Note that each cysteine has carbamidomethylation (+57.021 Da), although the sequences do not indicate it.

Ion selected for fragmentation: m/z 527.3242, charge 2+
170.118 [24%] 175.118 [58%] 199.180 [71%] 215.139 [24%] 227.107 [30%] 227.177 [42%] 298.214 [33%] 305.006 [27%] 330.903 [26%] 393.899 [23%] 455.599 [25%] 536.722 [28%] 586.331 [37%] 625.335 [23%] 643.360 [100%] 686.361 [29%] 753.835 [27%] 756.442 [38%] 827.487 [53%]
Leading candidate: LLALGPGGLSR (very high, 99%)
Modifications: none
Formula: C47H84N14O13
Neutral mass: 1052.634 Da
Peak identities: 175.12: y1 | 199.18: a2 | 227.18: b2 | 298.21: b3 | 586.33: y6 | 625.34: y7-18 | 643.36: y7 | 756.44: y8 | 827.49: y9

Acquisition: The specimen is from Mycobacterium tuberculosis. Sample conditions: material: cells; medium: Middlebrook 7H9 with OADC; extract: whole-cell lysate, in-gel trypsin digest. Enzyme used for proteolysis: trypsin. Mass spectrometer: Q Exactive.